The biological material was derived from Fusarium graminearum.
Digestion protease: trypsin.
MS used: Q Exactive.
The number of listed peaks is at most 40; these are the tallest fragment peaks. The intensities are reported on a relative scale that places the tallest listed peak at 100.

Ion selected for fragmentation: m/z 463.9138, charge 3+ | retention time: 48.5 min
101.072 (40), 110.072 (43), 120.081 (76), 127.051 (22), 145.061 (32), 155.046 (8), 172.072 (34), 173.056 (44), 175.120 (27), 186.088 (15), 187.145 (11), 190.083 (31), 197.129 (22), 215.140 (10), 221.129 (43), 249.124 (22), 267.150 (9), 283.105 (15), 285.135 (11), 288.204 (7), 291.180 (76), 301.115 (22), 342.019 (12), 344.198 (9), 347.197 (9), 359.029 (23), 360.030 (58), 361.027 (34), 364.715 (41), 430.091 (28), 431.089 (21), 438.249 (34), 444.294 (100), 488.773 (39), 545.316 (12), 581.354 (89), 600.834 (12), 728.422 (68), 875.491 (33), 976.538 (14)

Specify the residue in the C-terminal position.
Arginine (R)

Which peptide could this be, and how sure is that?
{"DGQLTFFHGVIR": "high"}

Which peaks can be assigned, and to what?
y1: 175.120
y2: 288.204
y4: 444.294
y5: 581.354
y5^2: 291.180
y6: 728.422
y6^2: 364.715
y7: 875.491
y7^2: 438.249
y8: 976.538
y8^2: 488.773
y9^2: 545.316
b2: 173.056
b3: 301.115
y10-NH3^2: 600.834
b2-H2O: 155.046
b3-H2O: 283.105
a2: 145.061
internal GQ: 186.088
internal LT-CO: 187.145
internal LT-H2O: 197.129
internal LT: 215.140
internal TF-CO: 221.129
internal TF: 249.124
internal FH: 285.135
Imm-Q: 101.072
Imm-H: 110.072
Imm-F: 120.081

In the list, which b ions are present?
b2 and b3.

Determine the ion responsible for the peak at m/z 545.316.
The peak at m/z 545.316 comes from y9^2, that is, the last 9 residues (LTFFHGVIR), charge 2+.

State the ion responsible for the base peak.
m/z 444.294 corresponds to y4, i.e. the last 4 residues (GVIR), charge 1+.

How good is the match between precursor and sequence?
The calculated value is m/z 463.9140, and the resulting error is -0.4 ppm.